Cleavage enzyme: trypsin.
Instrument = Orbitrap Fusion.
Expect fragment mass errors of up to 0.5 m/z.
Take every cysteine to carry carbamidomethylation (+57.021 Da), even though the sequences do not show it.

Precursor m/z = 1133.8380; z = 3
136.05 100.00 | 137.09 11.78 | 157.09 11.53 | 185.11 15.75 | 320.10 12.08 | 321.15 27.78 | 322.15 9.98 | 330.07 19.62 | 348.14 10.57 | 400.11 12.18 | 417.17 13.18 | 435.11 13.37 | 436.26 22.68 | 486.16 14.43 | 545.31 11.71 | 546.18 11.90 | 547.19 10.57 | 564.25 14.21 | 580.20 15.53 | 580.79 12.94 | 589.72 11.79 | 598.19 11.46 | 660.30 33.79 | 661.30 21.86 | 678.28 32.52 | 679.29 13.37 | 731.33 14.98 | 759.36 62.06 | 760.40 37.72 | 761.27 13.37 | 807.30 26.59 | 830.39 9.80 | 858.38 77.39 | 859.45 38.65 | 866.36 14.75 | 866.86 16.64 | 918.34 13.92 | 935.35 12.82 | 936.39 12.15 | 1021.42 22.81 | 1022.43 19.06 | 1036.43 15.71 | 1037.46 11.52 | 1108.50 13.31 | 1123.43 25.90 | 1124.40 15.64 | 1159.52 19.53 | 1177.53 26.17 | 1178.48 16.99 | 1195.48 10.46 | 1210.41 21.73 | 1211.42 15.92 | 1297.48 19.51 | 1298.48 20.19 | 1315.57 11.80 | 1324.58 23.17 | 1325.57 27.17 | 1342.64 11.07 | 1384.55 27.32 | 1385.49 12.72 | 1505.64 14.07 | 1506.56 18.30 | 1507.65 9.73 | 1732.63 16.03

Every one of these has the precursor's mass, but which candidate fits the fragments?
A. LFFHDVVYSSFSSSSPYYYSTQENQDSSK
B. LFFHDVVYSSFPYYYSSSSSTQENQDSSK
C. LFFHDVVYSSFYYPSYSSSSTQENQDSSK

Answer: C (LFFHDVVYSSFYYPSYSSSSTQENQDSSK).

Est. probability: 99%
Peak annotations:
- imm Y, 136.05
- y3, 321.15
- y4, 436.26
- b4, 545.31
- y5-18, 546.18
- y5, 564.25
- b10^2+, 598.19
- b5, 660.30
- y6, 678.28
- y6 iso1, 679.29
- a6, 731.33
- b6, 759.36
- b6 iso1, 760.40
- y7, 807.30
- a7, 830.39
- b7, 858.38
- b7 iso1, 859.45
- y16^2+, 866.86
- y8, 935.35
- b8, 1021.42
- y9, 1036.43
- y9 iso1, 1037.46
- b9, 1108.50
- y10, 1123.43
- y10 iso1, 1124.40
- b10-18, 1177.53
- b10-18 iso1, 1178.48
- b10, 1195.48
- y11, 1210.41
- y11 iso1, 1211.42
- y12, 1297.48
- b11-18, 1324.58
- b11, 1342.64
- y13, 1384.55
- y13 iso1, 1385.49
- b12, 1505.64